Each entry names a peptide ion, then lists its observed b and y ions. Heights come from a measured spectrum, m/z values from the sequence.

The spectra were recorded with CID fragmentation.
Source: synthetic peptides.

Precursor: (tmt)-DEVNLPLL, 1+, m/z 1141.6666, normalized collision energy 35
345.197 <4> = b1
474.240 <11> = b2
573.308 <14> = b3
687.351 <74> = b4
800.435 <100> = b5
897.488 <7> = b6
1010.572 <27> = b7

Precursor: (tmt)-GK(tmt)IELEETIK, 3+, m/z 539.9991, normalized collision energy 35
260.197 <4> = y2
322.728 <2> = b2^2
361.245 <8> = y3
379.270 <2> = b3^2
443.792 <12> = b4^2
487.774 <2> = y8^2
490.287 <9> = y4
500.334 <16> = b5^2
564.855 <52> = b6^2
619.330 <2> = y5
629.376 <59> = b7^2
666.403 <10> = y9^2
679.900 <100> = b8^2
732.414 <11> = y6
736.442 <20> = b9^2

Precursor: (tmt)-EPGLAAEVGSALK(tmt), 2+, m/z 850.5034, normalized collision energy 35
359.213 <54> = b1
376.276 <23> = y1
456.266 <2> = b2
489.360 <17> = y2
513.287 <11> = b3
560.397 <12> = y3
622.874 <1> = y11^2
626.371 <22> = b4
647.429 <19> = y4
671.401 <34> = y12^2
697.408 <21> = b5
704.450 <63> = y5
768.445 <16> = b6
803.519 <47> = y6
897.488 <33> = b7
932.561 <19> = y7
996.556 <24> = b8
1003.599 <36> = y8
1053.578 <6> = b9
1074.636 <34> = y9
1140.610 <7> = b10
1187.720 <6> = y10
1211.647 <14> = b11
1244.741 <4> = y11
1324.731 <16> = b12
1341.794 <100> = y12

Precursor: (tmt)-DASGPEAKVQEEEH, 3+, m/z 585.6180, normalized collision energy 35
272.106 <7> = y4^2
285.119 <7> = y2
336.135 <2> = y5^2
345.197 <16> = b1
385.669 <5> = y6^2
414.162 <7> = y3
416.234 <4> = b2
449.717 <5> = y7^2
485.235 <41> = y8^2
493.261 <13> = b8^2
503.266 <17> = b3
542.795 <37> = b9^2
543.205 <45> = y4
549.757 <100> = y9^2
560.288 <47> = b4
598.283 <7> = y10^2
606.825 <7> = b10^2
626.794 <5> = y11^2
657.341 <9> = b5
670.310 <6> = y12^2
671.263 <21> = y5
705.828 <7> = y13^2
735.867 <38> = b12^2
770.332 <35> = y6
786.383 <44> = b6
800.389 <41> = b13^2
857.420 <45> = b7
898.427 <7> = y7
969.464 <3> = y8
985.515 <6> = b8
1084.584 <2> = b9
1098.506 <3> = y9
1195.559 <1> = y10

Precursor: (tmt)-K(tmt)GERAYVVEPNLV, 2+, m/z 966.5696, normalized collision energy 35
442.266 <7> = y4
571.309 <1> = y5
582.351 <7> = b6^2
587.428 <6> = b1
631.885 <16> = b7^2
644.450 <2> = b2
670.377 <1> = y6
673.359 <4> = y12^2
681.419 <17> = b8^2
745.940 <100> = b9^2
773.492 <9> = b3
794.467 <10> = b10^2
851.488 <50> = b11^2
908.030 <39> = b12^2
929.593 <5> = b4
932.509 <2> = y8
1000.630 <2> = b5
1159.647 <7> = y10
1163.694 <4> = b6
1262.762 <10> = b7
1345.711 <7> = y12
1361.831 <16> = b8
1490.873 <35> = b9
1701.969 <1> = b11

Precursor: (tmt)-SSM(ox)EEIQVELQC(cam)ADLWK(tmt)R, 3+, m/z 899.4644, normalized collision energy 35
416.274 <100> = y4^2
709.892 <40> = y9^2
809.355 <40> = b5
831.540 <20> = y4
887.977 <20> = y12^2
944.519 <20> = y13^2

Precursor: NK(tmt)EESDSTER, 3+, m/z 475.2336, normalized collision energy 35
175.119 <4> = y1
203.108 <1> = y3^2
236.658 <28> = b2^2
301.179 <32> = b3^2
304.162 <6> = y2
347.654 <10> = y6^2
365.700 <69> = b4^2
405.209 <12> = y3
409.216 <20> = b5^2
412.175 <5> = y7^2
466.730 <17> = b6^2
472.308 <2> = b2
492.241 <25> = y4
510.246 <6> = b7^2
560.770 <2> = b8^2
601.351 <21> = b3
607.268 <31> = y5
625.291 <2> = b9^2
655.325 <5> = y9^2
694.300 <100> = y6
730.393 <4> = b4
823.343 <26> = y7
952.385 <5> = y8

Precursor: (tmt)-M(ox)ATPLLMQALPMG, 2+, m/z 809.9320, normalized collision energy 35
304.133 <38> = y3
417.217 <3> = y4
488.254 <2> = y5
549.290 <6> = b3
616.312 <9> = y6
646.343 <2> = b4
747.353 <8> = y7
759.427 <16> = b5
860.437 <1> = y8
872.511 <8> = b6
1003.552 <9> = b7
1070.574 <4> = y10
1131.610 <4> = b8
1202.647 <6> = b9
1315.732 <100> = b10

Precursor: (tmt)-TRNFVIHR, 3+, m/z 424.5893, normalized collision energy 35
156.593 <2> = y2^2
175.119 <33> = y1
213.135 <3> = y3^2
244.163 <12> = b2^2
262.669 <3> = y4^2
301.185 <12> = b3^2
312.178 <6> = y2
331.218 <6> = b1
336.203 <3> = y5^2
374.719 <28> = b4^2
393.224 <7> = y6^2
471.275 <3> = y7^2
480.795 <31> = b6^2
487.319 <3> = b2
524.330 <8> = y4
549.325 <100> = b7^2
671.399 <6> = y5
785.442 <3> = y6
847.499 <2> = b5
960.583 <12> = b6

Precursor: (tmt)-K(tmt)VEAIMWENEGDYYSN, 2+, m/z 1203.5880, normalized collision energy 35
587.428 <6> = b1
686.497 <4> = b2
723.415 <10> = b8^2
780.436 <5> = b9^2
815.539 <12> = b3
844.958 <25> = b10^2
847.310 <1> = y7
873.468 <6> = b11^2
886.576 <13> = b4
930.982 <100> = b12^2
961.353 <2> = y8
999.660 <29> = b5
1012.514 <52> = b13^2
1090.396 <1> = y9
1094.045 <36> = b14^2
1130.701 <28> = b6
1137.561 <8> = b15^2
1276.475 <3> = y10
1316.780 <14> = b7
1407.516 <1> = y11
1445.823 <17> = b8
1559.866 <6> = b9
1688.908 <5> = b10
1745.930 <1> = b11
1860.957 <2> = b12

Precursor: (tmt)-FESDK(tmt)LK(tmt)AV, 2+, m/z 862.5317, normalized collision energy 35
377.239 <9> = b1
506.281 <20> = b2
508.865 <97> = y5^2
533.303 <3> = b5^2
546.381 <19> = y3
566.379 <4> = y6^2
589.845 <3> = b6^2
593.313 <5> = b3
609.895 <19> = y7^2
659.465 <11> = y4
674.416 <11> = y8^2
708.340 <92> = b4
768.474 <100> = b7^2
803.992 <61> = b8^2
1016.723 <93> = y5
1065.598 <16> = b5
1131.750 <8> = y6
1178.682 <18> = b6
1218.782 <27> = y7
1347.825 <14> = y8

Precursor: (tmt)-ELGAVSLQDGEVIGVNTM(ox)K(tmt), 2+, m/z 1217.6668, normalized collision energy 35
359.213 <3> = b1
376.276 <3> = y1
472.297 <7> = b2
529.318 <10> = b3
600.355 <21> = b4
699.424 <28> = b5
738.402 <10> = y4
768.400 <3> = y12^2
786.456 <14> = b6
894.492 <24> = y6
899.540 <10> = b7
1007.576 <17> = y7
1027.599 <14> = b8
1106.644 <14> = y8
1142.625 <100> = b9
1199.647 <17> = b10
1292.708 <38> = y10
1328.690 <17> = b11
1407.735 <7> = y11
1427.758 <17> = b12
1535.794 <3> = y12
1540.842 <28> = b13
1597.864 <3> = b14
1648.878 <3> = y13
1696.932 <10> = b15
1735.910 <10> = y14

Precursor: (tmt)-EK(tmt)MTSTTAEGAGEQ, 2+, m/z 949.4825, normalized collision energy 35
359.213 <1> = b1
461.199 <3> = y5
590.242 <3> = y6
619.347 <5> = b7^2
654.865 <11> = b8^2
661.279 <2> = y7
716.471 <4> = b2
719.387 <41> = b9^2
747.897 <32> = b10^2
762.326 <2> = y8
783.416 <33> = b11^2
811.927 <22> = b12^2
847.511 <5> = b3
863.374 <4> = y9
876.448 <100> = b13^2
1035.591 <3> = b5
1136.639 <4> = b6
1237.686 <7> = b7
1308.723 <9> = b8
1437.766 <14> = b9
1494.787 <2> = b10
1539.752 <2> = y13
1565.825 <3> = b11
1622.846 <1> = b12
1751.889 <1> = b13